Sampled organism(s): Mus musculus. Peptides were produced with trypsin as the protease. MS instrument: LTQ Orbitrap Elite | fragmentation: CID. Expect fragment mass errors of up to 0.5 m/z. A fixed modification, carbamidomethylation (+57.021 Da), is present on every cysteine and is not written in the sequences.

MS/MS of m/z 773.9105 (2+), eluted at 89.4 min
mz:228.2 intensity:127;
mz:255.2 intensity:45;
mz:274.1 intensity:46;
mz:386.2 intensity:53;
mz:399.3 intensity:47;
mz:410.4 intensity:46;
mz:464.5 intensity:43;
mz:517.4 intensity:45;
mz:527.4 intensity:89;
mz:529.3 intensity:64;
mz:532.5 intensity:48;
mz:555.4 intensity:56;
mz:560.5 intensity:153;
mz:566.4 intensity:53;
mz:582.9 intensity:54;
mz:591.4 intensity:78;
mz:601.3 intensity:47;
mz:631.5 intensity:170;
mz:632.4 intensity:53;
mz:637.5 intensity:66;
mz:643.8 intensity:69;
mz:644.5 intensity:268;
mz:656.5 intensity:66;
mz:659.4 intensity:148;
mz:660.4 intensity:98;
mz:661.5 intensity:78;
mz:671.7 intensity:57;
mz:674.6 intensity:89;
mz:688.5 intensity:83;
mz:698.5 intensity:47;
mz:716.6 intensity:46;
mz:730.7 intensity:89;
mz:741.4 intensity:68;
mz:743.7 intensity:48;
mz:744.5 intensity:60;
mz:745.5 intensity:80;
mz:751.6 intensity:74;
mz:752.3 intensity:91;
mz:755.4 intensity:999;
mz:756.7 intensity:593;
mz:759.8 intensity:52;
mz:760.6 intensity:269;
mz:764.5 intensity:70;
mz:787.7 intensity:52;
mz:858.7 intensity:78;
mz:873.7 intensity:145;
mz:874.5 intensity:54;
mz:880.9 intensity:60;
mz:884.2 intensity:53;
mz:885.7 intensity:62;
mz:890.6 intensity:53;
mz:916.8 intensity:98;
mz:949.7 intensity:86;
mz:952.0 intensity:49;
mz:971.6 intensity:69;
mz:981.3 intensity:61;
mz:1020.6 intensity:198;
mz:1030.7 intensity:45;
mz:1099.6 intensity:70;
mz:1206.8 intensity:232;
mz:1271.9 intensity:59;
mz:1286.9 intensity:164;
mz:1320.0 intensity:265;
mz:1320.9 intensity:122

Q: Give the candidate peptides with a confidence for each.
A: VQLGEFLENLQEK
Probability: 0.99

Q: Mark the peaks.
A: {"b2": 228.2, "y4": 517.4, "b5": 527.4, "y5": 631.5, "y5 iso1": 632.4, "b6-H2O": 656.5, "b6": 674.6, "y6": 760.6, "b7": 787.7, "y7": 873.7, "y7 iso1": 874.5, "b8": 916.8, "y8": 1020.6, "b9": 1030.7, "y10": 1206.8, "b11": 1271.9, "y11": 1320.0, "y11 iso1": 1320.9}

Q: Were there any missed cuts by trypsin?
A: It has none.

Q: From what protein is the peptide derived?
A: Cardiomyopathy-associated protein 5 (Cmya5, Q70KF4), residues 3217 to 3229.